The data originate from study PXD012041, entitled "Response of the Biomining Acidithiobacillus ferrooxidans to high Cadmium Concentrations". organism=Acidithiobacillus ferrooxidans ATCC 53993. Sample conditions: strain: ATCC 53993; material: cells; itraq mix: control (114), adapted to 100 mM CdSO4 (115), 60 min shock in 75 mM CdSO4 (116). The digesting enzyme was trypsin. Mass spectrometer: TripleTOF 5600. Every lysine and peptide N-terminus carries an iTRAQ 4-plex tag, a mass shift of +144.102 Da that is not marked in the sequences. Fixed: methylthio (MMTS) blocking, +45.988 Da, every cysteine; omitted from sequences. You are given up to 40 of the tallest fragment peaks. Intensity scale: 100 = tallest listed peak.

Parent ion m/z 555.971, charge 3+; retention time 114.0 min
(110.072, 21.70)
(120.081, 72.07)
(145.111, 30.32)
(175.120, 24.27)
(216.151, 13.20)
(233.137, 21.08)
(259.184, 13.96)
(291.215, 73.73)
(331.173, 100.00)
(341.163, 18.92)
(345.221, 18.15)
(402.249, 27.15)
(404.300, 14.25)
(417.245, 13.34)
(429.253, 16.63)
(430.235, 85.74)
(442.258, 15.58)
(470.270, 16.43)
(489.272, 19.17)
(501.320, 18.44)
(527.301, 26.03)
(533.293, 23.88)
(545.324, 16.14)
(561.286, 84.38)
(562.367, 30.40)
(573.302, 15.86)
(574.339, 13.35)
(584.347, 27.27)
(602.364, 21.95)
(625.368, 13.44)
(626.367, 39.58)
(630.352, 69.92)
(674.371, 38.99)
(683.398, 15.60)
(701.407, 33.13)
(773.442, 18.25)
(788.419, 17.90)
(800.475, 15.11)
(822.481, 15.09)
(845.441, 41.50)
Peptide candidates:
1. ADVMLFGSAGGVIER (99%)
PTMs: only the fixed ones
Monoisotopic mass: 1664.8678 Da
Explained intensity: 54%
Bond coverage: 11 of 14
Protein match: Ribose-5-phosphate isomerase A (rpiA, B5ENJ5)
Location: 203-217
Precursor neutral mass: 1664.891 Da
Order not shown by the fragments: G10-V12, I13-E14
Fragment matches: 120.081 [imm. F]; 145.111 [tag ion]; 175.120 [y1+]; 216.151 [b1+]; 331.173 [b2+]; 402.249 [a3+]; 417.245 [y3+]; 430.235 [b3+]; 561.286 [b4+]; 630.352 [y6+]; 674.371 [b5+]; 701.407 [y7+]; 788.419 [y8+]; 845.441 [y9+]